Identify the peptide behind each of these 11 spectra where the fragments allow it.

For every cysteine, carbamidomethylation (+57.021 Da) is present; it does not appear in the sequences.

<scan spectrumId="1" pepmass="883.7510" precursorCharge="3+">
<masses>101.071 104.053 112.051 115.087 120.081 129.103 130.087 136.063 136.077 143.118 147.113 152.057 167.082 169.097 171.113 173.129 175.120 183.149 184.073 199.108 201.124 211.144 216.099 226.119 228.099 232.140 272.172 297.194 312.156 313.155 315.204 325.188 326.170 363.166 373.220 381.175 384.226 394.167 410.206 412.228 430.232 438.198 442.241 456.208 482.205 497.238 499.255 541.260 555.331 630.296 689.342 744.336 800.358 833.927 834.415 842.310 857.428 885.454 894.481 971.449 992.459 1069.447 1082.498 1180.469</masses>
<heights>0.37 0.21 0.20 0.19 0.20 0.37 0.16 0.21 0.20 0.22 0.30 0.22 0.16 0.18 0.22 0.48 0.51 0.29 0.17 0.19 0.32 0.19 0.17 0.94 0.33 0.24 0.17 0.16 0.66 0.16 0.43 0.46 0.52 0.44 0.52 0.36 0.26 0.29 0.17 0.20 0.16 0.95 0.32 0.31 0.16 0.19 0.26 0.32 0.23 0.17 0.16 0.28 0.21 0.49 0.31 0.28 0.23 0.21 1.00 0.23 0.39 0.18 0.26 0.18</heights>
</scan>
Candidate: SLSSASPQVPLDSQMQPNQIS(+79.97)PTR at M+1
Estimated probability: 90%
Matched intensity: 29%; Observed mass: 2648.231 Da (M+1 peak)
Peak annotations:
101.071,Imm-Q
104.053,Imm-M
173.129,a2+
175.120,y1+
201.124,b2+
325.188,PQV internal
326.170,PLD internal
373.220,y3+
442.241,y4-H3PO4+
541.260,PLDSQ internal
555.331,y5-H3PO4+
894.481,y8-H3PO4+
992.459,y8+

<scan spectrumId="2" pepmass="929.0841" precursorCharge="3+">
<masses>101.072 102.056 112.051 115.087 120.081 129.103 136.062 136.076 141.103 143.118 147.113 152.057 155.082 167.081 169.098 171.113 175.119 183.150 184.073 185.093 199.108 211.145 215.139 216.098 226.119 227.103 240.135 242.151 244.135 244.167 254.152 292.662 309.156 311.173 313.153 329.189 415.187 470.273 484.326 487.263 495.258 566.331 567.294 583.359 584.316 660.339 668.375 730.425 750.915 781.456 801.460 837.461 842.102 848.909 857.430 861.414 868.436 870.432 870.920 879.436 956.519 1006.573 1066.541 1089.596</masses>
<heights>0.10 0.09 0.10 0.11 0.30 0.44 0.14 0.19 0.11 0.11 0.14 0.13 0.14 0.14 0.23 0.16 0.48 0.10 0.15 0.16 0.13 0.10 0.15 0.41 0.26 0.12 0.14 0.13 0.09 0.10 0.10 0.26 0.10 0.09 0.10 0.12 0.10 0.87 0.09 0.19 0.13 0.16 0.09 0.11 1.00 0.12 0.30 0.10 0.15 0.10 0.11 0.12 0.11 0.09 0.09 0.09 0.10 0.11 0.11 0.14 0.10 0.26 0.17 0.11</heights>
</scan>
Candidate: LGAVSGGSGWAFGSGM(+15.99)PMGGS(+79.97)PGVPPGSAR at M+1
Estimated probability: 50%
Observed mass: 2784.230 Da (M+1 peak)
Peak annotations:
120.081,Imm-F
143.118,a2+
171.113,b2+
175.119,y1+
216.098,GSA internal
242.151,b3+
244.135,y5++
254.152,PGV internal
292.662,y6++
313.153,PGSA internal
487.263,y5+
567.294,y6-NH3+
584.316,y6+
837.461,y9+

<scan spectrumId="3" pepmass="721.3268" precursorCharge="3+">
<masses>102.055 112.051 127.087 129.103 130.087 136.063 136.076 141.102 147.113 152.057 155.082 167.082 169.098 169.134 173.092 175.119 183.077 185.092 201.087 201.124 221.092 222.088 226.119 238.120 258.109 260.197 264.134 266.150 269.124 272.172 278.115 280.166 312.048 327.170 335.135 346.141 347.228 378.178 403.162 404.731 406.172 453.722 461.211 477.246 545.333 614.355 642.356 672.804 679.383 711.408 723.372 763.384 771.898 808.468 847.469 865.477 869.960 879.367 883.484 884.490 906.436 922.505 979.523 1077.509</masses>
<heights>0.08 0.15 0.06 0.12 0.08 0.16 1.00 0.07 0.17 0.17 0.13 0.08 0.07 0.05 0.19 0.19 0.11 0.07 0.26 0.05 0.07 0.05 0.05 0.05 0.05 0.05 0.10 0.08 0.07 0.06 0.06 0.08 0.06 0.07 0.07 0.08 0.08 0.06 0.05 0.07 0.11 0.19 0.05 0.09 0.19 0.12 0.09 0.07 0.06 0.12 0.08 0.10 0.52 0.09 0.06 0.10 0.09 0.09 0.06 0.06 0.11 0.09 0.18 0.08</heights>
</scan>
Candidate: RTNSEKTTY(+79.97)SNASGPGTPGR at M+1
Estimated probability: 10%
Could also be: RTNSEKTTYSNAS(+79.97)GPGTPGR at M+1 (10%); RTNSEKTTYSNASGPGT(+79.97)PGR at M+1 (5%)
The site of the modification is ambiguous.
Observed mass: 2160.959 Da (M+1 peak)
Peak annotations (first sequence):
102.055,Imm-E
136.076,Imm-Y
175.119,y1+

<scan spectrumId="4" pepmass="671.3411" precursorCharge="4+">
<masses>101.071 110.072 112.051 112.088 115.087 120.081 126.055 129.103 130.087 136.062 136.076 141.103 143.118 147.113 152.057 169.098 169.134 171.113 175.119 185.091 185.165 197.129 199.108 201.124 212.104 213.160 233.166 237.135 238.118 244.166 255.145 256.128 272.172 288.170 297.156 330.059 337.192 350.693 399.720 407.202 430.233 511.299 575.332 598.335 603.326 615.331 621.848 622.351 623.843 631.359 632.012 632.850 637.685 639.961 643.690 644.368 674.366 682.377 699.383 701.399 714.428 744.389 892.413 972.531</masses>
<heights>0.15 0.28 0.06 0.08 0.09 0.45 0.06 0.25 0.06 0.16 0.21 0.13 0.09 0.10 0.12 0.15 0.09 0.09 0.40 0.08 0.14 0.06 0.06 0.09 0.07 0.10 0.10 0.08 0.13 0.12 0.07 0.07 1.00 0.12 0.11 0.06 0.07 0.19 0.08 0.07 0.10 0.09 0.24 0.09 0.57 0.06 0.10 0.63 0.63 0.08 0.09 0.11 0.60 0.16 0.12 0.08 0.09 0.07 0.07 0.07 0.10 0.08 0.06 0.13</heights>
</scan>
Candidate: not identified
Observed mass: 2681.335 Da

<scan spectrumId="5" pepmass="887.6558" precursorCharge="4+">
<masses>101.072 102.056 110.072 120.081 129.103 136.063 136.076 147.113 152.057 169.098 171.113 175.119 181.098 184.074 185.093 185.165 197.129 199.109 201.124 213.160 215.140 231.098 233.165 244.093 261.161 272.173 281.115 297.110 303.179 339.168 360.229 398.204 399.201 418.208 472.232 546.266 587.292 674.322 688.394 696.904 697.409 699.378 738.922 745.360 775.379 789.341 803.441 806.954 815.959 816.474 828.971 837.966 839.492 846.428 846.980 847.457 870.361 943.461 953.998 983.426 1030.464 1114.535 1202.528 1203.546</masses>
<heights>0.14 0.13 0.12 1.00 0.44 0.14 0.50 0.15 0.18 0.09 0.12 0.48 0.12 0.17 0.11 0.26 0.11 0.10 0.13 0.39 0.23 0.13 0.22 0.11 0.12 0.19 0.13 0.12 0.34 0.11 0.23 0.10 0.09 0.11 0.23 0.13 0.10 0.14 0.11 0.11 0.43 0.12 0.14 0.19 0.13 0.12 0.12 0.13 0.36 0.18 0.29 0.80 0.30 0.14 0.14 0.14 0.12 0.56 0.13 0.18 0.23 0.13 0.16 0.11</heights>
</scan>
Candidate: RTS(+79.97)FGTASLIGNNLEEGGITESDSSPTAQQDGAR at M+1
Estimated probability: 20%
Could also be: RT(+79.97)SFGTASLIGNNLEEGGITESDSSPTAQQDGAR at M+1 (15%); RTSFGT(+79.97)ASLIGNNLEEGGITESDSSPTAQQDGAR at M+1 (10%); RTSFGTAS(+79.97)LIGNNLEEGGITESDSSPTAQQDGAR at M+1 (10%)
The site of the modification is ambiguous.
Observed mass: 3546.594 Da (M+1 peak)
Peak annotations (first sequence):
101.072,Imm-Q
102.056,Imm-E
120.081,Imm-F
175.119,y1+
244.093,EGG internal
303.179,y3+
398.204,PTAQ internal
399.201,IGNN internal
418.208,y4+
472.232,y9++
546.266,y5+
674.322,y6+
745.360,y7+
870.361,b8-H2O+
943.461,y9+
983.426,b9-H2O+
1114.535,b10+

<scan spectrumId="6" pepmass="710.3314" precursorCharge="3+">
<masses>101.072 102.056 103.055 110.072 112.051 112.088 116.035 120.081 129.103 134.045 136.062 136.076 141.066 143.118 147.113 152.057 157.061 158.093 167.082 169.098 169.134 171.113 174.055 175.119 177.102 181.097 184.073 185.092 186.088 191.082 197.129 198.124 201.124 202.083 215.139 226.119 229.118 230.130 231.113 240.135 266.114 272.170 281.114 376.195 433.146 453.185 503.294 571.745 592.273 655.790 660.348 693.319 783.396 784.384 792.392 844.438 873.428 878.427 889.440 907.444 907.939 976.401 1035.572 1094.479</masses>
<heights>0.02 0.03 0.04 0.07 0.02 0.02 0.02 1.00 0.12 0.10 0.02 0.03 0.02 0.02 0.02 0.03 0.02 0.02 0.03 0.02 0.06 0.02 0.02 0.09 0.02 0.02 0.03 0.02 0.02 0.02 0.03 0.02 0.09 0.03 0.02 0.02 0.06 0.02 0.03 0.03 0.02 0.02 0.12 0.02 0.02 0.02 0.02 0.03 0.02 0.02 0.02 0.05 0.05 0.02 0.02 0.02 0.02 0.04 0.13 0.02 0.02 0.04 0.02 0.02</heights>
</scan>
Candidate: KSSDTSSSSERPAS(+79.97)PLSPAR at M+2
Estimated probability: 25%
Could also be: KSSDTSSSSERPASPLS(+79.97)PAR at M+2 (20%)
The site of the modification is ambiguous.
Observed mass: 2127.972 Da (M+2 peak)
Peak annotations (first sequence):
102.056,Imm-E
112.088,Imm-R-NH3
158.093,y1-NH3+
175.119,y1+
198.124,b2-H2O+
272.170,y5++
878.427,y8+
907.444,y18-H3PO4++
907.939,y18-H3PO4++ 13C

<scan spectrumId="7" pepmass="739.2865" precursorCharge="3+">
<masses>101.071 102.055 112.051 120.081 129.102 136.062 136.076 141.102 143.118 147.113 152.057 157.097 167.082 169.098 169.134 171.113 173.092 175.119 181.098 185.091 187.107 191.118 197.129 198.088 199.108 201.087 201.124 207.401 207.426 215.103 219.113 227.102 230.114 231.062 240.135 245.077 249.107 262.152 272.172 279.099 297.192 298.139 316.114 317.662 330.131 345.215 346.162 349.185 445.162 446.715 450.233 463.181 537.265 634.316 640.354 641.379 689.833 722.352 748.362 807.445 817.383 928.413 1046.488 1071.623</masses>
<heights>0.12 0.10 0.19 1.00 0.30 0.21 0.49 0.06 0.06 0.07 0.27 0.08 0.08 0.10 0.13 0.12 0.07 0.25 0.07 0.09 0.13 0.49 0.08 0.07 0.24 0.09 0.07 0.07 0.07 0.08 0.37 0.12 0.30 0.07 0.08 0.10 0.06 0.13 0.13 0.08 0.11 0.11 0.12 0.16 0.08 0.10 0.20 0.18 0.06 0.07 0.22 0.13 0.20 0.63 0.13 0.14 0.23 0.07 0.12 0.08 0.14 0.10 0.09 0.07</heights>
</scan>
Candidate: FAEDVDDYDTQS(+79.97)NPSTSSR at M+2
Estimated probability: 95%
Could also be: FAEDVDDYDT(+79.97)QSNPSTSSR at M+2 (5%)
The site of the modification is ambiguous.
Matched intensity: 60%; Observed mass: 2214.838 Da (M+2 peak)
Peak annotations (first sequence):
101.071,Imm-Q
102.055,Imm-E
120.081,Imm-F
136.076,Imm-Y
157.097,PS-CO internal
167.082,PS-H2O internal
173.092,AE-CO internal
175.119,y1+
185.091,PS internal
187.107,DV-CO internal
191.118,a2+
201.087,AE internal
215.103,DV internal
219.113,b2+
230.114,TQ internal
231.062,DD internal
245.077,ED internal
262.152,y2+
279.099,DY internal
316.114,AED internal
317.662,y6++
330.131,DVD internal
349.185,y3+
450.233,y4+
463.181,b4+
537.265,y5+
634.316,y6+
748.362,y7+
817.383,y8-H3PO4+
1046.488,y10-H3PO4+

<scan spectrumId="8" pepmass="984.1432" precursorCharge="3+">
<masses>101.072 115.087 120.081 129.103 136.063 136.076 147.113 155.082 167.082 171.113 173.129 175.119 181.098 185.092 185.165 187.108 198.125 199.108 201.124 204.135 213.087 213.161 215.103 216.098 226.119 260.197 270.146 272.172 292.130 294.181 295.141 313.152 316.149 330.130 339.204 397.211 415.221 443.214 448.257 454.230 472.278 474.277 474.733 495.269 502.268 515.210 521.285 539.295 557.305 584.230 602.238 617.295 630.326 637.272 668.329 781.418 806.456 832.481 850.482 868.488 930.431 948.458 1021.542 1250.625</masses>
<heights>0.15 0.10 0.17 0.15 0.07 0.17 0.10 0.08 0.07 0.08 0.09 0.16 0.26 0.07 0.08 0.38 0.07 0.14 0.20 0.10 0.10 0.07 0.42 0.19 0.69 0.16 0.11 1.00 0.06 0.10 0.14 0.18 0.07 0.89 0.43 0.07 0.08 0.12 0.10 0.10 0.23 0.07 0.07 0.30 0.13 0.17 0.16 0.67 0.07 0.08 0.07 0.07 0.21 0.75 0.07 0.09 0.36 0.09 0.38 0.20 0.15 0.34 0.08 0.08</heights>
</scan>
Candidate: DVDLPQLYQPSQSDSLSQPTIPTS(+79.97)PR at M+1
Estimated probability: 75%
Could also be: DVDLPQLYQPSQSDSLSQPTIPT(+79.97)SPR at M+1 (10%)
The site of the modification is ambiguous.
Observed mass: 2949.408 Da (M+1 peak)
Peak annotations (first sequence):
101.072,Imm-Q
136.076,Imm-Y
167.082,PS-H2O internal
171.113,PT-CO internal
173.129,SL-CO internal
175.119,y1+
181.098,PT-H2O internal
185.092,PS internal
187.108,a2+
198.125,PQ-CO internal
199.108,PT internal
201.124,SL internal
215.103,b2+
216.098,SQ internal
226.119,PQ internal
272.172,y2+
292.130,YQ internal
295.141,QPS-H2O internal
313.152,QPS internal
316.149,DSL internal
330.130,b3+
339.204,LPQ internal
415.221,a4+
443.214,b4+
454.230,DLPQ internal
474.733,y8++
502.268,PQLY internal
515.210,PSQSD internal
539.295,y5-H3PO4+
630.326,PQLYQ internal
637.272,y5+
668.329,b6+
781.418,b7+
850.482,y8-H3PO4+
948.458,y8+

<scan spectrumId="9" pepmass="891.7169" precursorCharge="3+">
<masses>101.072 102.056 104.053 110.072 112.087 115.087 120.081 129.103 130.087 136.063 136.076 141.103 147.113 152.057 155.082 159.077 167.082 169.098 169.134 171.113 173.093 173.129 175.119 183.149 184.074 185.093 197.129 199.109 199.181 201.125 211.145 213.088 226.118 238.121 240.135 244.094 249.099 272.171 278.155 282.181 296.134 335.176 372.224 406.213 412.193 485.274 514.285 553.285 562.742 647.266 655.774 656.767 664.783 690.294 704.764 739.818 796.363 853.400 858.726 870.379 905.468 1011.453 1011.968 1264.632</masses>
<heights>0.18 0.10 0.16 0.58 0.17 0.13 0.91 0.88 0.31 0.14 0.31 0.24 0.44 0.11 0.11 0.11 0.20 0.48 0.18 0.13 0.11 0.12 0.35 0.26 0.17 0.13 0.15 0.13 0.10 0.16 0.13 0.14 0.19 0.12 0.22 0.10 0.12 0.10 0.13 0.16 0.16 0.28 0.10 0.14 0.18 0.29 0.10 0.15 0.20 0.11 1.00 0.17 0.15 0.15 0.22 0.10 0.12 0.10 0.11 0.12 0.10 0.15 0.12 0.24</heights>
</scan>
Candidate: RS(+79.97)ADYDRYDADPAILSDDFAGMK at M+1
Estimated probability: 95%
Matched intensity: 49%; Observed mass: 2672.129 Da (M+1 peak)
Peak annotations:
104.053,Imm-M
112.087,Imm-R-NH3
120.081,Imm-F
129.103,y1-H2O+
130.087,y1-NH3+
136.076,Imm-Y
147.113,y1+
278.155,y2+
282.181,PAI internal
335.176,y3+
406.213,y4+
412.193,b4-H3PO4+
553.285,y5+
562.742,b9-H3PO4++
655.774,b11-H3PO4++
690.294,b6-H3PO4+
704.764,b11++
739.818,b13-H3PO4++
796.363,b14-H3PO4++
858.726,precursor-H3PO4+++
870.379,y8+
1011.453,b18-H3PO4++
1264.632,y12+

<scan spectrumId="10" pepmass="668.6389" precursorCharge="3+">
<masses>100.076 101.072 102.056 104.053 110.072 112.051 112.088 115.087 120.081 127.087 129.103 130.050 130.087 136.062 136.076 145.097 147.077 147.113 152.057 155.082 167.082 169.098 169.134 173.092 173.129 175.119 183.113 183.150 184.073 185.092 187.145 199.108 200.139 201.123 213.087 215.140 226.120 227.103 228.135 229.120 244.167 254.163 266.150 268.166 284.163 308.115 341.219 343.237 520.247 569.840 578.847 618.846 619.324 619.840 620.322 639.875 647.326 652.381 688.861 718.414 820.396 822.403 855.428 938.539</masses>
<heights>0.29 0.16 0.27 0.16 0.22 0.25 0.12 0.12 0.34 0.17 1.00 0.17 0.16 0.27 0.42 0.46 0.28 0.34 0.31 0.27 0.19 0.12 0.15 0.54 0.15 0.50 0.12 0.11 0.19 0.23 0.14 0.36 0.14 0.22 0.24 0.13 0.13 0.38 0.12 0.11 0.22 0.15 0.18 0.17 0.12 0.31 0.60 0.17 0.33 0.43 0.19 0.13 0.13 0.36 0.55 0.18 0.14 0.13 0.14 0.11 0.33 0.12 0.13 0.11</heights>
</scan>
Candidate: SDSGASLATLS(+79.97)LGSGVGSGSGR at M+1
Estimated probability: 10%
Could also be: S(+79.97)DSGASLATLSLGSGVGSGSGR at M+1 (10%); SDSGAS(+79.97)LATLSLGSGVGSGSGR at M+1 (5%)
The site of the modification is ambiguous.
Observed mass: 2002.895 Da (M+1 peak)
Peak annotations (first sequence):
112.088,Imm-R-NH3
175.119,y1+
520.247,y6+
619.324,y7+
620.322,y7+ 13C
820.396,y10+

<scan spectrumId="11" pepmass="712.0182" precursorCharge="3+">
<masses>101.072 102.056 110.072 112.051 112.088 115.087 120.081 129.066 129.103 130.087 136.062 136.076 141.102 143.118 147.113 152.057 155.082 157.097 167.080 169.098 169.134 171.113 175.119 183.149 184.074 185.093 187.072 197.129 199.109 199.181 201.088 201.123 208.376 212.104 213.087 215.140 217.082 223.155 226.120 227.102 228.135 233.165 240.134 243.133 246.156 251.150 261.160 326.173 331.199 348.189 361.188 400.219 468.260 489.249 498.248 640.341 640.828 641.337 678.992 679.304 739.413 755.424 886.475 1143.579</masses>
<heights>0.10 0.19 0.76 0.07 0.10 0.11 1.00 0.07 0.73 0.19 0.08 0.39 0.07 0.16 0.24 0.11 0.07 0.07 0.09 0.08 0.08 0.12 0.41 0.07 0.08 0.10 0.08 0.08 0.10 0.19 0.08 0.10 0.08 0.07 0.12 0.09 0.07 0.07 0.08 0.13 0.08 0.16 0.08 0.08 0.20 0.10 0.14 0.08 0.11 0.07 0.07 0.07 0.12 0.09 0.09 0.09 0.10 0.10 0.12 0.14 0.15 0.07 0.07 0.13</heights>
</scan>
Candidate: RPVDATVFEAGHLIES(+79.97)PSK at M+1
Estimated probability: 98%
Matched intensity: 45%; Observed mass: 2133.033 Da (M+1 peak)
Peak annotations:
102.056,Imm-E
110.072,Imm-H
112.088,Imm-R-NH3
120.081,Imm-F
129.103,y1-H2O+
130.087,y1-NH3+
147.113,y1+
157.097,y3-H2O++
226.120,b4-NH3++
331.199,y3+
400.219,y4-H3PO4+
468.260,b4+
640.341,b6+
640.828,b12++
739.413,b7+
755.424,y7-H3PO4+
886.475,b8+
1143.579,b11+

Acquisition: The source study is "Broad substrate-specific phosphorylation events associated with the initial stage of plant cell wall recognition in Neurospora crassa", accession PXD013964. The sample material stems from Neurospora crassa. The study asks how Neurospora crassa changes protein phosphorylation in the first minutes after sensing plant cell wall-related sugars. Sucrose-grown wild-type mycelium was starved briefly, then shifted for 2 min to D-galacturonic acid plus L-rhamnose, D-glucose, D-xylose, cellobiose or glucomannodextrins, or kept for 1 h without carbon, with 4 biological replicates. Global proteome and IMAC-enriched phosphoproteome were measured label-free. enzyme=trypsin. Instrument | Q Exactive.